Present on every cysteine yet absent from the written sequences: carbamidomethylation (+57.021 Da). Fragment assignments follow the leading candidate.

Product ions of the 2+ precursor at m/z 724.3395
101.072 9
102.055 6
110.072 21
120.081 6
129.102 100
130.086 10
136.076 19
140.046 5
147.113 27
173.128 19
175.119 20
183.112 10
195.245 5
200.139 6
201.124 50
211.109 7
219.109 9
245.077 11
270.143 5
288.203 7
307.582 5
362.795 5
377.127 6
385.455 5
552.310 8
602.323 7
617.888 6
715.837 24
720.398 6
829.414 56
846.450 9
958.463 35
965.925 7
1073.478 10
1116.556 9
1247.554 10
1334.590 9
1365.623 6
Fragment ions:
  102.06 immonium E
  136.08 immonium Y
  173.13 a2
  175.12 y1
  183.11 b2-18
  201.12 b2
  245.08 internal DE
  270.14 b3-18
  288.20 y2
  552.31 y4
  829.41 y7
  958.46 y8
  1247.55 y11
  1334.59 y12
Proposed peptides:
  ISSSDEGGYTYLR	secure
Mods: none
Calculated monoisotopic mass: 1446.6627 Da
Error: +1.2 ppm
Bonds covered: 7 of 12
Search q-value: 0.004
Organism: Nematostella vectensis
Measured neutral mass: 1446.664 Da

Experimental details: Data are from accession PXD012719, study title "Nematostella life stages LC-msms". Species of origin: Nematostella vectensis. Digestion: trypsin. The experiment used Q Exactive as its mass spectrometer. Fragment m/z values are singly charged equivalents where a charge could be assigned, and as recorded otherwise.